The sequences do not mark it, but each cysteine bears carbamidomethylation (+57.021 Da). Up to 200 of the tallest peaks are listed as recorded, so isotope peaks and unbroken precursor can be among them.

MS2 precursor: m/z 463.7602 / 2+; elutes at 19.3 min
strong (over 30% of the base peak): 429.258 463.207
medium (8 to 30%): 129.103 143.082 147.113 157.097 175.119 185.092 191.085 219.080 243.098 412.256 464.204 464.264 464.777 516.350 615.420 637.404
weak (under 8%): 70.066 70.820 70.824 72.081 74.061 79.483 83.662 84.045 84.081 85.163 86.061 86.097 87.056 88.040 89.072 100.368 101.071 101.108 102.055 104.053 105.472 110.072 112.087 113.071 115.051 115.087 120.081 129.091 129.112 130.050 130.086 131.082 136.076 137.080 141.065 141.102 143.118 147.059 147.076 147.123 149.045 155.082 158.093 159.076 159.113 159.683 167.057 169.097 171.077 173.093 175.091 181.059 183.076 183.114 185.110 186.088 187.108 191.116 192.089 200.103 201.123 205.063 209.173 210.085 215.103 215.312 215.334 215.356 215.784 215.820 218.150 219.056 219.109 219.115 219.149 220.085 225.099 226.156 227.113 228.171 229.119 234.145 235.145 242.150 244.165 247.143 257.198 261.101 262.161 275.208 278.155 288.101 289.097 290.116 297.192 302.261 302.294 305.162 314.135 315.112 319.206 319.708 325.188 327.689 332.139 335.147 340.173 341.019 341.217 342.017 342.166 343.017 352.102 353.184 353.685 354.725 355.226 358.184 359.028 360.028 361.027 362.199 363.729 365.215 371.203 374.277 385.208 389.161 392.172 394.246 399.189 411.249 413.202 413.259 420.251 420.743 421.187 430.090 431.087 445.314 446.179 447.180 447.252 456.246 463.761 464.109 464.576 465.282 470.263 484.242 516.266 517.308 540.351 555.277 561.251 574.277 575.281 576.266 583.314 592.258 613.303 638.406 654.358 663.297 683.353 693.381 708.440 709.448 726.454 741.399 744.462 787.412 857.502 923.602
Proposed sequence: SMAPKPAPK (99%)
Mass error: +0.3 ppm
Explained intensity: 23%
Bonds covered: 6 of 8
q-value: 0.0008
Organism: Ectocarpus siliculosus
Measured neutral mass: 925.506 Da
Ion assignments:
ion	m/z
b2	219.080
y1-H2O	129.103
a2	191.085
y1	147.113
y4	412.256
y6	637.404
immonium K-NH3	84.081
precursor++	463.761
y7++	354.725
immonium P	70.066
y7	708.440
y2	244.165
y1-NH3	130.086
y6++	319.206
y2-H2O	226.156
y6 iso1	638.406
y4-H2O	394.246
b3	290.116
y7++ iso1	355.226
y4 iso1	413.259
y5	540.351
y6++ iso1	319.708
y7 iso1	709.448
immonium K	101.108
y3-H2O	297.192
b7	683.353
a2 iso1	192.089
immonium M	104.053

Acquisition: Organism(s): Ectocarpus siliculosus. Recorded for this sample: strain: Ec32; material: histones from isolated nuclei; extract: acid-extracted histones, SDS-PAGE gel band, protease digest. The sample was digested using trypsin. Fragment spectra were generated by HCD and measured on Q Exactive HF-X.